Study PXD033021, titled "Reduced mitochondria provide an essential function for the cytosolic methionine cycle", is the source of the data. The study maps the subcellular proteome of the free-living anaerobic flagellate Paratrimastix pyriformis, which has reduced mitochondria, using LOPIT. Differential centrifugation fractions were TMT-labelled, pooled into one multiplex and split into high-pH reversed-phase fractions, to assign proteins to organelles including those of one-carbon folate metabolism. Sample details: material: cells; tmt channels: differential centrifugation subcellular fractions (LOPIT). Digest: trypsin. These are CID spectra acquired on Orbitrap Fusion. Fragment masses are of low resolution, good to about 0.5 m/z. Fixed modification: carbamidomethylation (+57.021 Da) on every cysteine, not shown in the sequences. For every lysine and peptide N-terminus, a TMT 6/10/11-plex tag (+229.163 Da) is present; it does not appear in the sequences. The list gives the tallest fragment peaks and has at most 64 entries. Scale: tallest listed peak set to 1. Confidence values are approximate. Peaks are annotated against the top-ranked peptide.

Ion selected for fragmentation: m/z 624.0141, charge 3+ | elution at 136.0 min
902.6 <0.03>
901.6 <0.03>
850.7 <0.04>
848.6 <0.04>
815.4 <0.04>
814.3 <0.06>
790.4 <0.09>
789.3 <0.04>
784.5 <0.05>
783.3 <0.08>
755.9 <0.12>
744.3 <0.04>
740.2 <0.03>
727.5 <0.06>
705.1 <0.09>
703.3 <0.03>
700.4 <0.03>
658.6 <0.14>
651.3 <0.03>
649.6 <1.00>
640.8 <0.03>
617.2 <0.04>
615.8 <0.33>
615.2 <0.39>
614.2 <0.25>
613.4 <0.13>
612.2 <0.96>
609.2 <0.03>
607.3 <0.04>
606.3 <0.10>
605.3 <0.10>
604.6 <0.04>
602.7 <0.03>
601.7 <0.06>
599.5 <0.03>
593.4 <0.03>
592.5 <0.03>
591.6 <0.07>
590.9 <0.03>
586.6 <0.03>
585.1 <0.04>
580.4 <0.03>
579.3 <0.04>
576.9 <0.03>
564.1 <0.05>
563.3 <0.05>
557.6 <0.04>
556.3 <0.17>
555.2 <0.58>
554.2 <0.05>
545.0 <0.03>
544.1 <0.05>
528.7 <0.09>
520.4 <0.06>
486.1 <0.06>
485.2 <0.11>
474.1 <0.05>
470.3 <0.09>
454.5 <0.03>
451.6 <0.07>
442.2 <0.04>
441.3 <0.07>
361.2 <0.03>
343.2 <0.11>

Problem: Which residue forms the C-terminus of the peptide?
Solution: Arginine, R.

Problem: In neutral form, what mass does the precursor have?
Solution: By the relation M = (m/z − 1.00728) × 3, M is 1869.020 Da.

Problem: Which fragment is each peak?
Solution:
- 555.2: y5
- 814.3: y8
- 783.3: b5
- 485.2: b6++
- 528.7: b7++
- 658.6: b10++
- 649.6: b10-H2O++
- 343.2: y3 or b1
- 556.3: y5 isotope
- 815.4: y8 isotope

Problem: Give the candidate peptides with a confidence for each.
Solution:
1) LLEVVWSSTAPDPAR	99%

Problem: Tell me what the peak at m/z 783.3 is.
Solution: The m/z 783.3 peak is b5, meaning the first 5 residues (LLEVV), charge 1+.

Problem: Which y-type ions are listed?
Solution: y5 and y8.

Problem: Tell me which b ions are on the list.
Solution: b5, b6, b7 and b10.